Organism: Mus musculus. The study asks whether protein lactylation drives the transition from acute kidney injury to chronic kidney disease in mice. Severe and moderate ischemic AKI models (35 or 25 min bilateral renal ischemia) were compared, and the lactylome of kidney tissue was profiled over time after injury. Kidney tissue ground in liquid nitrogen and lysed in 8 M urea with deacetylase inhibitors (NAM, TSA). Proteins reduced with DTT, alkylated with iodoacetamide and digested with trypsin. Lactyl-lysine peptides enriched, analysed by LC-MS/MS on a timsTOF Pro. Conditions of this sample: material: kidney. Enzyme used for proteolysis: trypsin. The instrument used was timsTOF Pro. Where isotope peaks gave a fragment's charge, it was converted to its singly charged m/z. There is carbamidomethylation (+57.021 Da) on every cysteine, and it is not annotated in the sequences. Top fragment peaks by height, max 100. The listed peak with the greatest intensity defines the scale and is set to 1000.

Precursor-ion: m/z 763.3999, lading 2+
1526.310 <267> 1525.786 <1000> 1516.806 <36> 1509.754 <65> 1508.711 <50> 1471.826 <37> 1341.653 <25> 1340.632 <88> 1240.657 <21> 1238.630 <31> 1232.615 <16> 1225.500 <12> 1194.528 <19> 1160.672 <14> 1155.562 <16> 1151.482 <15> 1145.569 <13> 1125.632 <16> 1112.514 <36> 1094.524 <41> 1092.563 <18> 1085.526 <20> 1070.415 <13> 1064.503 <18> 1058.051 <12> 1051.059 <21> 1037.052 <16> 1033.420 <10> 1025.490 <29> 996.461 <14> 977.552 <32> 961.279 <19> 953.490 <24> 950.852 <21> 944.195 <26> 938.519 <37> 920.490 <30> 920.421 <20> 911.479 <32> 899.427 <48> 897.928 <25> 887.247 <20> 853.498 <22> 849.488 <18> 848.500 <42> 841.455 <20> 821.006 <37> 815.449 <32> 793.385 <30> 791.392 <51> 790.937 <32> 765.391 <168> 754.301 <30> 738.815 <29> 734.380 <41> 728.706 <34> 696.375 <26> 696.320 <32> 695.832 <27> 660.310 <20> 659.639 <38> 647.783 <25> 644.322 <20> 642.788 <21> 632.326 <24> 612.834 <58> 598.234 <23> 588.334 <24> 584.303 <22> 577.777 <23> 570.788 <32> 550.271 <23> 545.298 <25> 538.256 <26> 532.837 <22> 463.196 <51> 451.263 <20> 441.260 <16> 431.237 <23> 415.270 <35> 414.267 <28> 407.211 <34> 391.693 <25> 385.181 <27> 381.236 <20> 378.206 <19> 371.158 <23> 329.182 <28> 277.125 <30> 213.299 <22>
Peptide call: no peptide assigned
Measured neutral mass: 1524.785 Da